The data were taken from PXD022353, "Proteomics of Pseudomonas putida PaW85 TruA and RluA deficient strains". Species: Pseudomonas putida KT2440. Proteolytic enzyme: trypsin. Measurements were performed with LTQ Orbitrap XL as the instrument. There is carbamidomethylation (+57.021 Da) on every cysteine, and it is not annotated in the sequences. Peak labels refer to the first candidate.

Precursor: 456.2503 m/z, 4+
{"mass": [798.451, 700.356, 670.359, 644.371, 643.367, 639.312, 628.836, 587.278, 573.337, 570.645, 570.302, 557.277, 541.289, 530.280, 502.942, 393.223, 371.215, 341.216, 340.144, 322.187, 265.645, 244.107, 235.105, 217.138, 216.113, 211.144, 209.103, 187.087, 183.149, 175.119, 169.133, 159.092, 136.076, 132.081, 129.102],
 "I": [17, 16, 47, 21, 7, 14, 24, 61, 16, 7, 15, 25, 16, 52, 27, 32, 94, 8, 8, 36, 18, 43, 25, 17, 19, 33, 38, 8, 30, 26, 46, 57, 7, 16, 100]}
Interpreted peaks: 175.119 -> y1 +R, 322.187 -> y2 +F, 393.223 -> y3 +A, 530.280 -> y4 +H, 265.645 -> y4++, 643.367 -> y5 +L, 628.836 -> y11++, 502.942 -> y13+++ +HL, 570.302 -> y15+++ +MA, 217.138 -> a2, 340.144 -> MAH internal
Ranking: {"IMAHLAKDEGLLHAFR": "99%"}
Modifications: none
Error: +0.1 ppm
Protein match: DNA polymerase I (polA, Q88RK6)
Residues: 700-715
Protein's organism: Pseudomonas putida
Measured neutral mass: 1820.972 Da
Order taken from the database: M2-A3, H4-L5, A6-L11